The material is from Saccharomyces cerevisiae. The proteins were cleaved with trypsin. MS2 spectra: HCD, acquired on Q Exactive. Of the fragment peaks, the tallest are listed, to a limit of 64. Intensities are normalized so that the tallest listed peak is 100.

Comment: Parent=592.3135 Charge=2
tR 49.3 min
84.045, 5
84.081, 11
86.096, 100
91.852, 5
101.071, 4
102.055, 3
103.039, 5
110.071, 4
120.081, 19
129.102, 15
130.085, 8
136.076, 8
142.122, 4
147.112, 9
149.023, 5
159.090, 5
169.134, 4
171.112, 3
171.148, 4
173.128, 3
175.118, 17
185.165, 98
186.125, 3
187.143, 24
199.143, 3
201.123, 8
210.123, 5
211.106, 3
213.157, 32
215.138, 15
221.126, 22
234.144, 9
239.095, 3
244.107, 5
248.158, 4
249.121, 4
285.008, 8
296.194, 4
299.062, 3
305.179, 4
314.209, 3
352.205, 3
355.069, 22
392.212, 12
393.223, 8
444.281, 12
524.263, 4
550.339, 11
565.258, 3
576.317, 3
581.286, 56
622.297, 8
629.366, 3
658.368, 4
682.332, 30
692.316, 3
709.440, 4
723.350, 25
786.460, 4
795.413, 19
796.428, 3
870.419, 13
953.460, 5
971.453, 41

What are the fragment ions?
147.11 (y1 +K) | 234.14 (y2 +S) | 305.18 (y3 +A) | 392.21 (y4 +S) | 622.30 (y6 +TE) | 723.35 (y7 +T) | 870.42 (y8 +F) | 971.45 (y9 +T) | 213.16 (b2 +LV) | 314.21 (b3 +T) | 129.10 (y1-H2O) | 130.09 (y1-NH3) | 953.46 (y9-H2O) | 296.19 (b3-H2O) | 185.17 (a2) | 173.13 (internal VT-CO) | 201.12 (internal VT) | 221.13 (internal TF-CO) | 249.12 (internal TF) | 84.05 (E-H2O immonium) | 84.08 (K-NH3 immonium) | 86.10 (L/I immonium) | 102.06 (E immonium) | 120.08 (F immonium)

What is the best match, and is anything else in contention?
LVTFTTESASK, 0.99

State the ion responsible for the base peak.
m/z 86.096 is labelled L/I immonium, which refers to the immonium ion of leucine or isoleucine.

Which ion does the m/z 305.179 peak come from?
At m/z 305.179 the ion is y3, which denotes the last 3 residues (ASK), charge 1+.

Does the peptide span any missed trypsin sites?
No site was missed.

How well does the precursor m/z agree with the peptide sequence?
Calculated m/z 592.3139 implies an error of -0.7 ppm.